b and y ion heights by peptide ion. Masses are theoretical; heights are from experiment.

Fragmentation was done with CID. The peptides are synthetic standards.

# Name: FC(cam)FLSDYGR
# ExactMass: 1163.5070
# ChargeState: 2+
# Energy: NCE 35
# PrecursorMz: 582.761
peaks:
Mz 232.1404 Int 30 y2
Mz 308.1064 Int 350 b2
Mz 395.2037 Int 160 y3
Mz 455.1747 Int 180 b3
Mz 509.2266 Int 80 y8++
Mz 510.2307 Int 120 y4
Mz 568.2588 Int 160 b4
Mz 597.2627 Int 410 y5
Mz 655.2908 Int 40 b5
Mz 710.3468 Int 330 y6
Mz 770.3178 Int 80 b6
Mz 857.4152 Int 999 y7
Mz 933.3811 Int 20 b7
Mz 1017.4459 Int 20 y8

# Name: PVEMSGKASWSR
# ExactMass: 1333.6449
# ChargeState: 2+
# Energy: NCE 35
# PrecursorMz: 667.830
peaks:
Mz 197.1284 Int 80 b2
Mz 262.1510 Int 60 y2
Mz 326.1711 Int 370 b3
Mz 396.2116 Int 20 y7++
Mz 439.7276 Int 90 y8++
Mz 448.2303 Int 100 y3
Mz 457.2115 Int 170 b4
Mz 505.2478 Int 150 y9++
Mz 535.2623 Int 380 y4
Mz 537.2579 Int 20 b10++
Mz 544.2435 Int 130 b5
Mz 569.7691 Int 999 y10++
Mz 580.7739 Int 20 b11++
Mz 601.2650 Int 50 b6
Mz 606.2994 Int 669 y5
Mz 619.3033 Int 440 y11++
Mz 729.3600 Int 190 b7
Mz 734.3944 Int 180 y6
Mz 791.4158 Int 609 y7
Mz 800.3971 Int 130 b8
Mz 878.4479 Int 839 y8
Mz 887.4291 Int 60 b9
Mz 1009.4884 Int 579 y9
Mz 1073.5084 Int 50 b10
Mz 1138.5310 Int 480 y10
Mz 1160.5405 Int 60 b11
Mz 1237.5994 Int 30 y11

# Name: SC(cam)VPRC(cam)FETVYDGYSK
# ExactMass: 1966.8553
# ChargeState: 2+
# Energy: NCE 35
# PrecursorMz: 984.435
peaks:
Mz 397.2082 Int 40 y3
Mz 454.2296 Int 460 y4
Mz 518.7206 Int 10 b8++
Mz 569.2566 Int 150 y5
Mz 600.2922 Int 30 b5
Mz 604.7772 Int 10 y10++
Mz 732.3199 Int 300 y6
Mz 760.3229 Int 30 b6
Mz 786.3345 Int 30 b13++
Mz 811.3694 Int 220 y13++
Mz 831.3883 Int 80 y7
Mz 860.9036 Int 100 y14++
Mz 867.8661 Int 30 b14++
Mz 907.3913 Int 70 b7
Mz 911.3822 Int 30 b15++
Mz 932.4360 Int 170 y8
Mz 940.9189 Int 50 y15++
Mz 1036.4338 Int 280 b8
Mz 1061.4786 Int 40 y9
Mz 1137.4816 Int 120 b9
Mz 1208.5470 Int 180 y10
Mz 1236.5500 Int 490 b10
Mz 1368.5776 Int 30 y11
Mz 1399.6133 Int 300 b11
Mz 1514.6403 Int 999 b12
Mz 1524.6787 Int 10 y12
Mz 1571.6617 Int 110 b13
Mz 1621.7316 Int 100 y13
Mz 1734.7251 Int 250 b14
Mz 1821.7571 Int 60 b15

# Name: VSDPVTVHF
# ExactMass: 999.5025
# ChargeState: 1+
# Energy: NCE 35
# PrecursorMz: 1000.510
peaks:
Mz 303.1452 Int 180 y2
Mz 402.2136 Int 50 y3
Mz 498.2558 Int 10 b5
Mz 503.2613 Int 130 y4
Mz 599.3035 Int 70 b6
Mz 698.3719 Int 290 b7
Mz 699.3824 Int 999 y6
Mz 814.4094 Int 50 y7
Mz 835.4308 Int 420 b8

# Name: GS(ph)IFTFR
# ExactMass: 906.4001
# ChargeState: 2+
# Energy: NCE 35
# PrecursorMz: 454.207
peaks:
Mz 175.1190 Int 110 y1
Mz 225.0271 Int 100 b2
Mz 322.1874 Int 250 y2
Mz 338.1112 Int 70 b3
Mz 342.1974 Int 60 y5++
Mz 423.2350 Int 589 y3
Mz 425.6966 Int 300 y6++
Mz 485.1796 Int 230 b4
Mz 570.3035 Int 999 y4
Mz 586.2272 Int 60 b5
Mz 683.3875 Int 230 y5
Mz 733.2957 Int 40 b6

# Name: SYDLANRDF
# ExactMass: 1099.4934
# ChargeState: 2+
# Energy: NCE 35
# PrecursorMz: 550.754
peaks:
Mz 166.0863 Int 200 y1
Mz 251.1026 Int 440 b2
Mz 276.1323 Int 40 y4++
Mz 281.1132 Int 240 y2
Mz 311.6508 Int 40 y5++
Mz 366.1296 Int 799 b3
Mz 368.1928 Int 160 y6++
Mz 410.7010 Int 80 b7++
Mz 425.7063 Int 120 y7++
Mz 437.2143 Int 759 y3
Mz 468.2145 Int 999 b8++
Mz 479.2137 Int 400 b4
Mz 507.2380 Int 240 y8++
Mz 622.2944 Int 959 y5
Mz 664.2937 Int 80 b6
Mz 735.3784 Int 440 y6
Mz 820.3948 Int 280 b7
Mz 850.4053 Int 959 y7
Mz 935.4218 Int 400 b8

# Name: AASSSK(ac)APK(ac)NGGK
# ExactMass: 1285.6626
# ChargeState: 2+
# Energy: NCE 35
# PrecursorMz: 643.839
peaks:
Mz 204.1343 Int 10 y2
Mz 230.1135 Int 20 b3
Mz 261.1557 Int 100 y3
Mz 317.1456 Int 10 b4
Mz 357.2007 Int 10 y7++
Mz 375.1987 Int 400 y4
Mz 404.1776 Int 40 b5
Mz 442.2534 Int 40 y8++
Mz 456.7429 Int 20 b9++
Mz 485.7694 Int 100 y9++
Mz 513.7643 Int 170 b10++
Mz 529.2855 Int 200 y10++
Mz 542.2751 Int 10 b11++
Mz 545.3042 Int 100 y5
Mz 572.8015 Int 509 y11++
Mz 574.2831 Int 280 b6
Mz 608.3200 Int 60 y12++
Mz 713.3940 Int 999 y7
Mz 742.3730 Int 20 b8
Mz 883.4996 Int 240 y8
Mz 912.4785 Int 170 b9
Mz 970.5316 Int 160 y9
Mz 1026.5215 Int 90 b10
Mz 1057.5636 Int 40 y10
Mz 1083.5430 Int 30 b11
Mz 1140.5643 Int 30 b12
Mz 1144.5957 Int 20 y11

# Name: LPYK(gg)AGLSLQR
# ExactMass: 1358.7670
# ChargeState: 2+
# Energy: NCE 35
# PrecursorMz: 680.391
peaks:
Mz 211.1441 Int 20 b2
Mz 303.1775 Int 40 y2
Mz 374.2074 Int 40 b3
Mz 416.2616 Int 60 y3
Mz 493.7907 Int 60 y8++
Mz 503.2936 Int 310 y4
Mz 529.3057 Int 10 b9++
Mz 575.3224 Int 380 y9++
Mz 616.3777 Int 310 y5
Mz 623.8488 Int 999 y10++
Mz 673.3992 Int 300 y6
Mz 687.3824 Int 60 b5
Mz 744.4363 Int 659 y7
Mz 857.4880 Int 130 b7
Mz 944.5200 Int 40 b8
Mz 986.5742 Int 180 y8
Mz 1057.6040 Int 40 b9
Mz 1149.6375 Int 140 y9
Mz 1185.6626 Int 50 b10

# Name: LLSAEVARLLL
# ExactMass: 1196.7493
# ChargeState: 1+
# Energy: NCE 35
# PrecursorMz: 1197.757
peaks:
Mz 514.3712 Int 60 y4
Mz 585.4083 Int 80 y5
Mz 613.3555 Int 30 b6
Mz 684.4767 Int 519 y6
Mz 813.5193 Int 40 y7
Mz 840.4938 Int 519 b8
Mz 884.5564 Int 30 y8
Mz 953.5778 Int 180 b9
Mz 971.5884 Int 150 y9
Mz 1066.6619 Int 549 b10
Mz 1084.6725 Int 999 y10

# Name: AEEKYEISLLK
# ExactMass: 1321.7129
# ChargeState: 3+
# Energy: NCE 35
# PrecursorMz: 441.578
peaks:
Mz 201.0870 Int 130 b2
Mz 230.6601 Int 10 y4++
Mz 260.1969 Int 20 y2
Mz 287.2021 Int 20 y5++
Mz 373.2809 Int 30 y3
Mz 375.6689 Int 50 b6++
Mz 432.2109 Int 40 b7++
Mz 460.3130 Int 160 y4
Mz 497.3026 Int 40 y8++
Mz 561.8239 Int 999 y9++
Mz 573.3970 Int 70 y5
Mz 621.2878 Int 10 b5
Mz 626.3452 Int 170 y10++
Mz 702.4396 Int 10 y6
Mz 750.3304 Int 70 b6
Mz 865.5029 Int 20 y7